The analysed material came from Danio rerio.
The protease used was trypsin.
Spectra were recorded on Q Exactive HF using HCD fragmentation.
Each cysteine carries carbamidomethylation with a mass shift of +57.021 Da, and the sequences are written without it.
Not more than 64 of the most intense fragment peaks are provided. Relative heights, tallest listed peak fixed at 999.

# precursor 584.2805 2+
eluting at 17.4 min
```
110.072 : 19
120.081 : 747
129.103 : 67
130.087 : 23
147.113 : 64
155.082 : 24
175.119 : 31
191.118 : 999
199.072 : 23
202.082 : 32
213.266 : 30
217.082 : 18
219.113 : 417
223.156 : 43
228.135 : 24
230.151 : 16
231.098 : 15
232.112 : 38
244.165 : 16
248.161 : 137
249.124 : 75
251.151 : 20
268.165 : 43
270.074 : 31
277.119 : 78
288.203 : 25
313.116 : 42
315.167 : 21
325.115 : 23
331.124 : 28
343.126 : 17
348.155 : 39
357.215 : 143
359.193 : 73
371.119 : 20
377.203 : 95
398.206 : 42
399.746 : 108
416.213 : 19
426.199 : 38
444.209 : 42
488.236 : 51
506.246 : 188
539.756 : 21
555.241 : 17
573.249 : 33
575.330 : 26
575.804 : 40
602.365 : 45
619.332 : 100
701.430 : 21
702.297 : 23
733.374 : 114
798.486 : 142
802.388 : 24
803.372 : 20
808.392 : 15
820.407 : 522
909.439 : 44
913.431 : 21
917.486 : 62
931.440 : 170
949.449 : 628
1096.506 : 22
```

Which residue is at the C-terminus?
K, lysine.

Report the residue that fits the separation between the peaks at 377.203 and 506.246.
That is a gap of 129.043, so it matches glutamate (E) (residue mass 129.043).

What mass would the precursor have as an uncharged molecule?
1166.546 Da, calculated as (m/z − 1.00728) × 2.

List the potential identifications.
AFESNIEETK
Probability: 0.99

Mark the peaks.
120.08 -> F immonium, 129.10 -> y1-H2O, 130.09 -> y1-NH3, 147.11 -> y1, 191.12 -> a2, 199.07 -> internal-ES-H2O, 202.08 -> internal-SN, 217.08 -> internal-ES, 219.11 -> b2, 228.14 -> internal-NI, 230.15 -> y2-H2O, 231.10 -> internal-ET, 248.16 -> y2, 249.12 -> internal-FE-CO, 277.12 -> internal-FE, 313.12 -> internal-ESN-H2O, 315.17 -> internal-SNI, 331.12 -> internal-ESN, 348.16 -> b3, 359.19 -> y3-H2O, 377.20 -> y3, 444.21 -> internal-ESNI, 488.24 -> y4-H2O, 506.25 -> y4, 539.76 -> y9-H2O(2+), 619.33 -> y5, 733.37 -> y6, 802.39 -> y7-H2O, 803.37 -> y7-NH3, 820.41 -> y7, 931.44 -> y8-H2O, 949.45 -> y8

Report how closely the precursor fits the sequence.
The theoretical value, m/z 584.2800, yields a relative error of +0.8 ppm.

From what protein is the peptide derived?
Apolipoprotein A-Ia (apoa1a, O42363), residues 171 to 180.